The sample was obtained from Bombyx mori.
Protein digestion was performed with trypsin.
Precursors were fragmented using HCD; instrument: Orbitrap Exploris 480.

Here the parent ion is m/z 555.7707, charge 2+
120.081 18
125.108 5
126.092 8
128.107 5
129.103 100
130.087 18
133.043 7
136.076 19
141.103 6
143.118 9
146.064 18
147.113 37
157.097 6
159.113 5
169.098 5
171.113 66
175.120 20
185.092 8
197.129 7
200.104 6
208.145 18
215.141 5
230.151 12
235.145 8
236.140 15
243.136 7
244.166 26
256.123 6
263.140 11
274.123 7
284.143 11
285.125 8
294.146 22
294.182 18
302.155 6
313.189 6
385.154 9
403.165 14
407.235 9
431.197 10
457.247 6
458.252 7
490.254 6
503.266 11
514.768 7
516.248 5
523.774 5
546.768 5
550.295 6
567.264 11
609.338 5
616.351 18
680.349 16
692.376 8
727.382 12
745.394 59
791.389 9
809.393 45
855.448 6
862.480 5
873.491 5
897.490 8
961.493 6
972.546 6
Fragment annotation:
- 147.113: y(1) +K
- 294.146: y(2) +M(ox)
- 407.235: y(3) +I
- 567.264: y(4) +C(cam)
- 680.349: y(5) +L
- 809.393: y(6) +E
- 302.155: b(2) +(ac)-MK
- 431.197: b(3) +E
- 129.103: y(1)-H2O
- 130.087: y(1)-NH3
- 230.151: y(2)-CH4SO
- 503.266: y(4)-CH4SO
- 616.351: y(5)-CH4SO
- 745.394: y(6)-CH4SO
- 873.491: y(7)-CH4SO
- 284.143: b(2)-H2O
- 285.125: b(2)-NH3
- 146.064: a(1)
- 523.774: p-CH4SO(2+)
- 546.768: p-H2O(2+)
- 385.154: internal-ELC(cam)-H2O
- 403.165: internal-ELC(cam)
- 516.248: internal-ELC(cam)I
- 133.043: immonium C(cam)
Candidate: (ac)-MKELC(cam)IM(ox)K
Match probability: 65%
Not ruled out: MK(ac)ELC(cam)IM(ox)K (20%); anything else (15%)
Observed mass: 1109.527 Da